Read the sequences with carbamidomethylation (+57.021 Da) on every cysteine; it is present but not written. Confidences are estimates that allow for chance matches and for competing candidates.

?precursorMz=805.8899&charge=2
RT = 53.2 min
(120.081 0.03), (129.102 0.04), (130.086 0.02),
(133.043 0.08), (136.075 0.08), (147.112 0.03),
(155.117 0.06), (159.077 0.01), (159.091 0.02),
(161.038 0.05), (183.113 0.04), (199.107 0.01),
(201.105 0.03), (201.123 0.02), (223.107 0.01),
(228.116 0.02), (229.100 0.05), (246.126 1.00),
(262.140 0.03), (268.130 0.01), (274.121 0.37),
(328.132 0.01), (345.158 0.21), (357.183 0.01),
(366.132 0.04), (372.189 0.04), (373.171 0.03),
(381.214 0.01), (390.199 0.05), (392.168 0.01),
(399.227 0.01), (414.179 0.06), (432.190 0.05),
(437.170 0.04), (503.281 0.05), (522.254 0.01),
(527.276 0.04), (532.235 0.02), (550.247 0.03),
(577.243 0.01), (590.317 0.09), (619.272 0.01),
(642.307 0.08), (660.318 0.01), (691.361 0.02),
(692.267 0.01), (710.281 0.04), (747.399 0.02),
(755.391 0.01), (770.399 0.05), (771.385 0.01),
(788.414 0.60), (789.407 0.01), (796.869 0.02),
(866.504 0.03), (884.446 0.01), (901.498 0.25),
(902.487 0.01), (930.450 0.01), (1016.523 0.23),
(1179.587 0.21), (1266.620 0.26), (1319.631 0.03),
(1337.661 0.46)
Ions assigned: 129.102 = y1-H2O; 130.086 = y1-NH3; 133.043 = a1; 136.075 = immonium Y; 147.112 = y1; 159.077 = int(AS); 183.113 = int(SL-H2O); 199.107 = int(PT); 201.123 = int(SL); 246.126 = a2; 262.140 = y2; 274.121 = b2; 345.158 = b3; 366.132 = int(SYD); 372.189 = y3-H2O; 373.171 = y3-NH3; 390.199 = y3; 414.179 = b4-H2O; 432.190 = b4; 437.170 = int(ASYD); 503.281 = y4; 577.243 = b5-H2O; 590.317 = y5; 642.307 = int(PTSLQD); 691.361 = y6; 692.267 = b6-H2O; 710.281 = b6; 770.399 = y7-H2O; 771.385 = y7-NH3; 788.414 = y7; 901.498 = y8; 1016.523 = y9; 1179.587 = y10; 1266.620 = y11; 1337.661 = y12
Putative peptide: CIASYDLPTSLQDK (0.99)
Modifications: only the fixed ones
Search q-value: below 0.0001
Source protein: Pentafunctional AROM polypeptide (SMACR_02366, A0A8S8ZL03)
Position in protein: 317-330

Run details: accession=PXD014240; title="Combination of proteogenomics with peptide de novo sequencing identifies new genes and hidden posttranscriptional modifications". Sample species: Sordaria macrospora. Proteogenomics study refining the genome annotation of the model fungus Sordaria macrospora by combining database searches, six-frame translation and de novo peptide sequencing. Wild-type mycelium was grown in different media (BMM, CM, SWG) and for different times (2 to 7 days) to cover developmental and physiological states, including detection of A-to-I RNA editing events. The proteins had been digested by trypsin.